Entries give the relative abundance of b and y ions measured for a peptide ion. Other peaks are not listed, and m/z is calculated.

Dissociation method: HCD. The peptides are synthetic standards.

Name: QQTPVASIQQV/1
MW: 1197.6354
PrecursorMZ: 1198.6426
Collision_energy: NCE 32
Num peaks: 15
246.145 394 y2
257.124 922 b2
358.172 958 b3
374.203 392 y3
487.287 97 y4
554.293 174 b5
574.320 108 y5
625.330 302 b6
645.357 168 y6
712.362 244 b7
825.446 359 b8
841.478 999 y8
942.525 309 y9
953.505 133 b9
1081.564 102 b10

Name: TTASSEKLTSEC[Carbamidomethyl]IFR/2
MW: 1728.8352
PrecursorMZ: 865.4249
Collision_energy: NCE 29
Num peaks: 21
175.119 240 y1
203.103 137 b2
322.187 155 y2
577.305 106 y9 2+
595.302 129 y4
685.343 117 y11 2+
705.341 146 b7
724.345 102 y5
728.859 258 y12 2+
764.377 492 y13 2+
811.377 513 y6
814.901 213 y14 2+
818.425 242 b8
912.424 999 y7
919.473 77 b9
1025.508 912 y8
1153.603 469 y9
1282.646 274 y10
1369.678 236 y11
1456.710 231 y12
1527.747 212 y13

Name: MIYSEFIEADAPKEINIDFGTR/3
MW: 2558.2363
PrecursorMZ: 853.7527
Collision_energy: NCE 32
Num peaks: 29
175.119 103 y1
245.132 640 b2
333.188 77 y3
408.195 58 b3
480.257 835 y4
595.283 239 y5
596.820 58 y10 2+
645.346 309 y11 2+
680.865 179 y12 2+
708.367 65 y6
738.378 66 y13 2+
773.897 225 y14 2+
822.410 268 y7
838.418 360 y15 2+
894.960 321 y16 2+
935.495 314 y8
968.494 316 y17 2+
1033.016 182 y18 2+
1064.537 278 y9
1076.531 389 y19 2+
1158.063 440 y20 2+
1192.632 112 y10
1214.605 50 y21 2+
1289.685 999 y11
1360.722 421 y12
1475.749 265 y13
1546.786 273 y14
1675.829 238 y15
1788.913 43 y16

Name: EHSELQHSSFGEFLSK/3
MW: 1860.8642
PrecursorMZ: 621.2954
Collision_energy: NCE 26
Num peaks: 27
147.113 101 y1
234.145 255 y2
267.109 514 b2
347.229 52 y3
354.141 16 b3
431.196 170 b7 2+
474.712 103 b8 2+
483.183 19 b4
494.297 94 y4
518.228 41 b9 2+
569.780 207 y10 2+
596.267 71 b5
633.809 48 y11 2+
680.361 122 y6
684.794 101 b12 2+
690.351 119 y12 2+
724.326 141 b6
754.873 130 y13 2+
758.329 111 b13 2+
798.389 999 y14 2+
814.871 19 b14 2+
827.430 170 y7
858.387 20 b15 2+
861.385 19 b7
914.462 314 y8
1001.494 367 y9
1138.553 67 y10

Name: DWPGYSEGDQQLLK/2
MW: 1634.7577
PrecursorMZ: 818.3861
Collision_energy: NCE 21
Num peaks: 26
147.113 10 y1
260.197 8 y2
302.114 47 b2
373.281 4 y3
399.166 6 b3
456.188 8 b4
501.340 3 y4
590.796 1 y10 2+
619.251 18 b5
629.398 7 y5
667.833 999 y12 2+
706.283 8 b6
744.425 3 y6
760.873 10 y13 2+
801.446 19 y7
835.326 3 b7
892.347 2 b8
930.489 15 y8
1017.521 47 y9
1135.433 1 b10
1180.584 11 y10
1237.606 20 y11
1263.491 1 b11
1334.659 55 y12
1376.575 2 b12
1489.659 4 b13

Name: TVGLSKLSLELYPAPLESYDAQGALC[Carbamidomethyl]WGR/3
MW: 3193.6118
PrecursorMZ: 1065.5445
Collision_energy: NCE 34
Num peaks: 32
175.119 346 y1
201.123 414 b2
232.140 342 y2
258.145 262 b3
371.229 103 b4
418.220 330 y3
458.261 96 b5
514.803 81 b10 2+
571.345 177 b11 2+
578.250 627 y4
691.334 409 y5
699.440 230 b7
762.372 202 y6
785.448 65 b15 2+
786.472 91 b8
819.393 999 y7
861.899 178 y15 2+
899.556 86 b9
945.944 80 y17 2+
947.452 317 y8
1018.489 740 y9
1028.599 326 b10
1133.516 557 y10
1141.683 279 b11
1296.579 202 y11
1304.746 269 b12
1383.611 497 y12
1472.836 85 b14
1512.654 255 y13
1625.738 84 y14
1722.790 275 y15
1890.880 99 y17

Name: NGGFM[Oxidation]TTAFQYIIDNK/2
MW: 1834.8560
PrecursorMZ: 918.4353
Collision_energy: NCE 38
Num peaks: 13
147.113 303 y1
172.072 836 b2
229.093 746 b3
261.156 999 y2
376.183 715 y3
489.267 702 y4
602.351 276 y5
765.414 252 y6
893.473 93 y7
1040.541 134 y8
1111.578 102 y9
1212.626 135 y10
1313.674 72 y11

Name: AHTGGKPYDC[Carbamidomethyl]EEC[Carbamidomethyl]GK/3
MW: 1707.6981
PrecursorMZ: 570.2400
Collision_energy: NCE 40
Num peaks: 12
147.113 184 y1
204.134 193 y2
209.103 999 b2
310.151 103 b3
364.165 361 y3
493.208 162 y4
579.216 135 y9 2+
622.250 105 y5
782.281 275 y6
897.308 177 y7
1060.371 146 y8
1157.424 422 y9